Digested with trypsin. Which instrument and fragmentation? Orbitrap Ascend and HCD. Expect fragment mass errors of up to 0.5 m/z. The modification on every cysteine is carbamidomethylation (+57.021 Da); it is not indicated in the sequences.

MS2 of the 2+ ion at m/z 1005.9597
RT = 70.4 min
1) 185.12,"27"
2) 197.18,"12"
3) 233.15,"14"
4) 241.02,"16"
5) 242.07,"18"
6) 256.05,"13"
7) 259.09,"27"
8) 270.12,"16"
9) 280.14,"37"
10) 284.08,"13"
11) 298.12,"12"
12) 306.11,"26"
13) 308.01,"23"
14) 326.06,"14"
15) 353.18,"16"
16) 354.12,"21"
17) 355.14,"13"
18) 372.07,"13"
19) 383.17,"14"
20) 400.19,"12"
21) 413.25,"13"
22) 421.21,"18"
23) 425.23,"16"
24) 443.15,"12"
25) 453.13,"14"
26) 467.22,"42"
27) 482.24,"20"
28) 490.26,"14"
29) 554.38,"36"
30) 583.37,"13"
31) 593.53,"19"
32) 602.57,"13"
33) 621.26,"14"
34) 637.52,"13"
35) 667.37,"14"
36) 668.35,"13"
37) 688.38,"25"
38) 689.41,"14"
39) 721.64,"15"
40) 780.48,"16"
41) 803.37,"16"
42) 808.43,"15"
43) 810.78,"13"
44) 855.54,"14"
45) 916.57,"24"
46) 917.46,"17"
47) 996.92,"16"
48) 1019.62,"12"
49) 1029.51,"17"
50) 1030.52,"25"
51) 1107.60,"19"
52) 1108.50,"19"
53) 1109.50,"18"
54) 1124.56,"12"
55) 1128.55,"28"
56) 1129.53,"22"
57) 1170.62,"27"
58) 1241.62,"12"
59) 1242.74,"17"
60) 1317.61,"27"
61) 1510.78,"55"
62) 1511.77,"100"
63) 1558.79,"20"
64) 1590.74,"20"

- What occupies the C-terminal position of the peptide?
  Lysine, symbol K.

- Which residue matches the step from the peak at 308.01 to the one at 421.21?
  Gap: 113.20 | Match: leucine or isoleucine (L/I) | Residue mass: 113.08

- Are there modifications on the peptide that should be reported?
  Yes. What should be reported: a heavy SILAC label on K16.

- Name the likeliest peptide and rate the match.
  CFLSWFCDDILSPNTK(+8) 99%

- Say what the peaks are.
  256.05 (y2), 280.14 (a2), 308.01 (b2), 353.18 (y3-NH3), 421.21 (b3), 467.22 (y4), 490.26 (b4-H2O), 554.38 (y5), 667.37 (y6), 780.48 (y7), 996.92 (parent-H2O++), 1170.62 (y10), 1317.61 (y11), 1590.74 (y13)

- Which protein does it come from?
  DNA dC->dU-editing enzyme APOBEC-3C (APOBEC3C, Q9NRW3), residues 70 to 85.

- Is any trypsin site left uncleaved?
  No missed sites.